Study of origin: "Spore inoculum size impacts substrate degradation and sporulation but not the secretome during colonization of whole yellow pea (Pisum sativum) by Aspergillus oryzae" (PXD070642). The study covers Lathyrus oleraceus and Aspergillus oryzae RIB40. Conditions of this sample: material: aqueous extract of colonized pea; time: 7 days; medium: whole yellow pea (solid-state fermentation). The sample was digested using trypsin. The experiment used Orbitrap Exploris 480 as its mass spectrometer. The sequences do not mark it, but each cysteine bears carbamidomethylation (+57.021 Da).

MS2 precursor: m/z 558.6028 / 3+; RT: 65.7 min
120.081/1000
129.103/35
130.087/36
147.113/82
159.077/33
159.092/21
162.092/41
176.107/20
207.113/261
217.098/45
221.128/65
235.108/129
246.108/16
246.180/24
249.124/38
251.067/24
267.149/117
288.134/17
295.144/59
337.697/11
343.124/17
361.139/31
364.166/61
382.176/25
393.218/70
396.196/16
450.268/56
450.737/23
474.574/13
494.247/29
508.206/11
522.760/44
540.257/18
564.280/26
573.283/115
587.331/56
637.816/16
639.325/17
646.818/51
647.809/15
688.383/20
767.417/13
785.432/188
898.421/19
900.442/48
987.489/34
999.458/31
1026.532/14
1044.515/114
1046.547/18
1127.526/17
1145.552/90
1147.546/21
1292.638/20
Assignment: FSFFTGSDPTHGFVK - 99%
Formula: C80H108N18O22
Precursor error: -1.2 ppm
Bond coverage: 12 of 14
Neutral mass: 1672.787 Da
Assigned peaks: y1 = 147.11, y2 = 246.18, y4 = 450.27, y5 = 587.33, y6 = 688.38, y7 = 785.43, y7++ = 393.22, y8 = 900.44, y8++ = 450.74, y9 = 987.49, y9++ = 494.25, y10 = 1044.52, y10++ = 522.76, y11 = 1145.55, y11++ = 573.28, y12 = 1292.64, y12++ = 646.82, b2 = 235.11, b3 = 382.18, y1-H2O = 129.10, y1-NH3 = 130.09, y7-H2O = 767.42, y11-H2O++ = 564.28, y12-H2O++ = 637.82, b2-H2O = 217.10, b3-H2O = 364.17, a2 = 207.11, internal TG = 159.08, internal FT-CO = 221.13, internal TGS = 246.11, internal FT = 249.12, internal FF-CO = 267.15, internal FF = 295.14, internal TGSD = 361.14, internal PTHGF = 540.26, internal PTHGFV = 639.33, immonium F = 120.08